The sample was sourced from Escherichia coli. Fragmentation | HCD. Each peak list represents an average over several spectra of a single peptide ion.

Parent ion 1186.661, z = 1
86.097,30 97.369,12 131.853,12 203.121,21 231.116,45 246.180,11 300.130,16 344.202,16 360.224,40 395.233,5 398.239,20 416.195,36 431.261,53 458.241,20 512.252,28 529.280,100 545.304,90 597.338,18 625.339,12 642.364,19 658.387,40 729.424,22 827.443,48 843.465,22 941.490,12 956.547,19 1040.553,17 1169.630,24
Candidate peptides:
- MVINALNANVK: 0.99
Modifications: none | Elemental formula: C51H91N15O15S | Monoisotopic mass: 1185.6540 Da
Identified fragments:
y2: 246.180
y3: 360.224
y4: 431.261
y5: 545.304
y6: 658.387
y7: 729.424
y8: 843.465
y9: 956.547
b2: 231.116
b3: 344.202
b4: 458.241
b5: 529.280
b6: 642.364
b8: 827.443
b9: 941.490
b10: 1040.553
b5-NH3: 512.252
b6-NH3: 625.339
a2: 203.121
precursor-NH3: 1169.630
internal NAN: 300.130
internal VINA: 398.239
imm. L/I: 86.097